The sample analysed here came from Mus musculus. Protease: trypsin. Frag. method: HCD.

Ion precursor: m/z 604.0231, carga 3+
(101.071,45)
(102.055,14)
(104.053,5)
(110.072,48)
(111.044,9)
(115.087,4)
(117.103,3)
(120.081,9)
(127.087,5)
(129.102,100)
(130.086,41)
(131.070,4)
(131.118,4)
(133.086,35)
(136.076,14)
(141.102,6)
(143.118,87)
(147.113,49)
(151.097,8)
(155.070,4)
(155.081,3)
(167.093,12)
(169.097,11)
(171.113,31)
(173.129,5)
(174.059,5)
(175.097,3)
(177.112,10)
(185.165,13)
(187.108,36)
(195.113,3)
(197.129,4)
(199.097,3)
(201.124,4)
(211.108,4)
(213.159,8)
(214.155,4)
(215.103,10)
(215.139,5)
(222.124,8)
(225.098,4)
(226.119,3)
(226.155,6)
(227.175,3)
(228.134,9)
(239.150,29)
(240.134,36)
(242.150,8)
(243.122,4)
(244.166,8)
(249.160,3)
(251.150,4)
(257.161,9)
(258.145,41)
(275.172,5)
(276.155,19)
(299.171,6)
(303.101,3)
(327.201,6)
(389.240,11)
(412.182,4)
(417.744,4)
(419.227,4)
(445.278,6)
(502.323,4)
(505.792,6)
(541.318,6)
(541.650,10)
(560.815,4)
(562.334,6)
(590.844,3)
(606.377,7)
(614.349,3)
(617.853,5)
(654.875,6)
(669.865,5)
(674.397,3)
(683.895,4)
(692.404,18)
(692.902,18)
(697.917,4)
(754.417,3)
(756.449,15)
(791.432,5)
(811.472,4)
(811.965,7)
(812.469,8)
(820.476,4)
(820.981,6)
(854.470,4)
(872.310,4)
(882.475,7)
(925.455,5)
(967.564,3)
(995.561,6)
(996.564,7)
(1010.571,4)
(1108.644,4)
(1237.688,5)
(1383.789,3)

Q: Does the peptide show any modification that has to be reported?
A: No.

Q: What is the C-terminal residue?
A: It is lysine (K).

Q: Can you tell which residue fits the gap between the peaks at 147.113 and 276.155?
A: Observed difference: 129.042. Matching residue: glutamate (E). Residue mass: 129.043.

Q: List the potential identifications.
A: AVQKGDVVRVQQLLEK, probability 99%

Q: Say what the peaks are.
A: imm. Q = 101.071; imm. E = 102.055; y1-H2O = 129.102; y1-NH3 = 130.086; a2 = 143.118; y1 = 147.113; b2 = 171.113; y2-H2O = 258.145; y2 = 276.155; b3 = 299.171; y3 = 389.240; y4 = 502.323; b11++ = 590.844; y10++ = 606.377; b12++ = 654.875; y12-NH3++ = 683.895; y12++ = 692.404; y12++ isotope = 692.902; y13++ = 756.449; y14-H2O++ = 811.472; y14-NH3++ = 811.965; y14-NH3++ isotope = 812.469; y14++ = 820.476; y14++ isotope = 820.981; y12 = 1383.789